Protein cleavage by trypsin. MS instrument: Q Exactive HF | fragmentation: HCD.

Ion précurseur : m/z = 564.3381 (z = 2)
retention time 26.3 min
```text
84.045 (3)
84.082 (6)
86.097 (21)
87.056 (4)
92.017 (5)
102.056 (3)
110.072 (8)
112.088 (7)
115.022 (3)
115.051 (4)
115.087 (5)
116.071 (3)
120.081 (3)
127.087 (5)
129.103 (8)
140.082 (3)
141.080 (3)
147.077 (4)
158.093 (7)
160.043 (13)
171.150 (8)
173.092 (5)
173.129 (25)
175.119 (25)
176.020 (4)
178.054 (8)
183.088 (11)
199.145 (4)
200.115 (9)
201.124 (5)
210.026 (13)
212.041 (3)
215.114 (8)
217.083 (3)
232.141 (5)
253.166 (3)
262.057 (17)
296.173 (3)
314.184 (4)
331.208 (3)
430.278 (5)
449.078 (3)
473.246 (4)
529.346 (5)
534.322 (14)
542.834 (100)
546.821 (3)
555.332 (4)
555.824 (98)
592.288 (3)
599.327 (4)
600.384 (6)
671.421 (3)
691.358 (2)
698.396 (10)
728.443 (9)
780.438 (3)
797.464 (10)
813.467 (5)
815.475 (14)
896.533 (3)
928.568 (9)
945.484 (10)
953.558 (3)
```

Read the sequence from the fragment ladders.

The precursor, m/z 564.3381 with charge state 2+, has neutral mass 1126.662 Da.

The y ions, taken from the C-terminus, build up from water plus a proton (19.018):
y1 175.119: +156.101 = R
y2 232.141: +57.022 = G
y3 331.208: +99.067 = V
y4 430.278: +99.070 = V
y5 529.346: +99.068 = V
y6 600.384: +71.038 = A
y7 671.421: +71.037 = A
y8 728.443: +57.022 = G
y9 815.475: +87.032 = S
y10 928.568: +113.093 = L/I
Final y -> MH+: 199.10 = maybe A + Q; order not shown

From the N-terminus, the b series, with one proton (1.007) as its origin:
b? 200.115: +199.108 = maybe A + Q; order not shown
b? 599.327: +399.212 = an unassigned stretch
b? 698.396: +99.069 = V
b? 797.464: +99.068 = V
b? 896.533: +99.069 = V
b? 953.558: +57.025 = G
The whole peptide (MH+ - H2O) lies 156.10 above the last b ion, matching R

From these steps alone: [199.108]LSGAAVVVGR. I and L are not distinguished.

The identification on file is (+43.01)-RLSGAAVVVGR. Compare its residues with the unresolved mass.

(+43.01)-R weighs 199.107, for the gap of 199.108.
The peptide's calculated mass is 1126.657 Da.

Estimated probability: 0.85
Fragment ions:
y1+ 175.12
y2+ 232.14
y3+ 331.21
y4+ 430.28
y5+ 529.35
y6+ 600.38
y7+ 671.42
y8+ 728.44
y9+ 815.48
y10+ 928.57
b1+ 200.12
b6+ 599.33
b7+ 698.40
b8+ 797.46
b9+ 896.53
b10+ 953.56
y1-NH3+ 158.09
y2-NH3+ 215.11
y3-NH3+ 314.18
b2-NH3+ 296.17
b8-NH3+ 780.44
parent-H2O++ 555.33
parent-NH3++ 555.82
internal VV-CO 171.15
internal LS-CO 173.13
internal VV 199.15
internal LS 201.12
immonium L/I 86.10
immonium R-NH3 112.09